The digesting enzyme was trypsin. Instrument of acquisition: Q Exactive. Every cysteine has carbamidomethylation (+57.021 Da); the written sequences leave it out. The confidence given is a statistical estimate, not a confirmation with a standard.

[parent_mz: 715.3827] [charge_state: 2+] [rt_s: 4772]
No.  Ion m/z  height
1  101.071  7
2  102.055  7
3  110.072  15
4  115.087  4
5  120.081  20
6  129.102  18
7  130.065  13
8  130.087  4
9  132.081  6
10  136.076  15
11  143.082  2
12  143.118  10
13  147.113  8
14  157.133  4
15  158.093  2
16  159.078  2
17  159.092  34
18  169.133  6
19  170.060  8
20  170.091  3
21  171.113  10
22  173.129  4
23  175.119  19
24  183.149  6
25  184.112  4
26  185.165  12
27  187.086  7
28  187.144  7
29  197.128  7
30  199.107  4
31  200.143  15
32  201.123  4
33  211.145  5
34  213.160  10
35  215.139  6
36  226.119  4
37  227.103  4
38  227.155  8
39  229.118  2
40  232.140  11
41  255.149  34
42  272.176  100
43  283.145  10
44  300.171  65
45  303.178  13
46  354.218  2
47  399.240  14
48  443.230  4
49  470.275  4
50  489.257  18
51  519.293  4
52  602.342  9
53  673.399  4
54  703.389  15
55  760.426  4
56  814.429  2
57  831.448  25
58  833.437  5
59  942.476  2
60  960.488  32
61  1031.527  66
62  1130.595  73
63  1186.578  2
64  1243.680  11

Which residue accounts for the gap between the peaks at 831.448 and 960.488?
The spacing comes out at 129.040. That corresponds to glutamate (E), residue mass 129.043.

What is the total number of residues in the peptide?
A total of 12 residues.

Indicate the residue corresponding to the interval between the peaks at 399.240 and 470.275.
Spacing 71.035 -> alanine (A), residue mass 71.037.

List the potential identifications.
1. WLVAEQTLWAGR (99%)

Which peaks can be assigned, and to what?
101.071 → imm(Q)
102.055 → imm(E)
143.118 → internal VA-28
158.093 → y1-17
159.092 → imm(W)
171.113 → internal VA
175.119 → y1
185.165 → internal LV-28
187.144 → internal TL-28
197.128 → internal TL-18
213.160 → internal LV
215.139 → internal TL
232.140 → y2
272.176 → a2
300.171 → b2
303.178 → y3
399.240 → b3
470.275 → b4
489.257 → y4
602.342 → y5
703.389 → y6
814.429 → y7-17
831.448 → y7
942.476 → y8-18
960.488 → y8
1031.527 → y9
1130.595 → y10
1243.680 → y11

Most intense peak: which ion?
m/z: 272.176 | Ion: a2 | Description: the first 2 residues (WL), charge 1+, minus CO